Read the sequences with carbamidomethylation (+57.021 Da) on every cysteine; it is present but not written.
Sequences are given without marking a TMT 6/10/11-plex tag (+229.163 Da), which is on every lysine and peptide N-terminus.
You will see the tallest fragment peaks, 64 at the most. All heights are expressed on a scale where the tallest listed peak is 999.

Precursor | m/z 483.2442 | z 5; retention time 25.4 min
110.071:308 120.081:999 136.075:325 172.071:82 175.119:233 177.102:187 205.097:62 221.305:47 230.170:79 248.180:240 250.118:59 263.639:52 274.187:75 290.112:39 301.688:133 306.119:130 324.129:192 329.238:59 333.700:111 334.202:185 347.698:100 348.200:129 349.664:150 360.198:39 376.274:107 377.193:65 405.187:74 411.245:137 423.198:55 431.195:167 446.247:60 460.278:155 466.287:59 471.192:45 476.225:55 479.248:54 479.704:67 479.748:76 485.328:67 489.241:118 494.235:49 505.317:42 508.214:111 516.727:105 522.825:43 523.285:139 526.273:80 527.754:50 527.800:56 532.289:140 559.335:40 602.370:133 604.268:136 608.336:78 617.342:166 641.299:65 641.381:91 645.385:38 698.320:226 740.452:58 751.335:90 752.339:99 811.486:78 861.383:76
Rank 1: EGHVAVSPGLGFGNYGDDHVR, probability 99%
Formula: C103[13C]4H159N30[15N]O33; Calculated monoisotopic mass: 2411.1821 Da; Precursor error: +1.0 ppm; Explained intensity: 55%; Cleavages seen: 10 of 20; Order taken from the database: E1-G9, L10-G11, G13-N14
Ions assigned:
110.071: Imm-H
120.081: Imm-F
136.075: Imm-Y
172.071: int(GN)
175.119: y1
177.102: int(GF-28)
205.097: int(GF)
230.170: cleaved tag
263.639: y4^2
274.187: y2
349.664: y6^2
411.245: y3
431.195: y7^2
446.247: b7-18^2
479.704: y8-17^2
508.214: y9-17^2
516.727: y9^2
523.285: b9-18^2
526.273: y4
532.289: b9^2
608.336: b11-18^2
617.342: b11^2
641.299: y5
698.320: y6
861.383: y7

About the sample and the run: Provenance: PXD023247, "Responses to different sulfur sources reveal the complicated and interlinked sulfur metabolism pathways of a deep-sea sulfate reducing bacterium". Species: Oceanidesulfovibrio marinus. Sample conditions: run type: fraction series; strain: CS1; material: cells. The enzyme used for digestion was trypsin. For these measurements the instrument was Q Exactive Plus and fragmentation was done by HCD.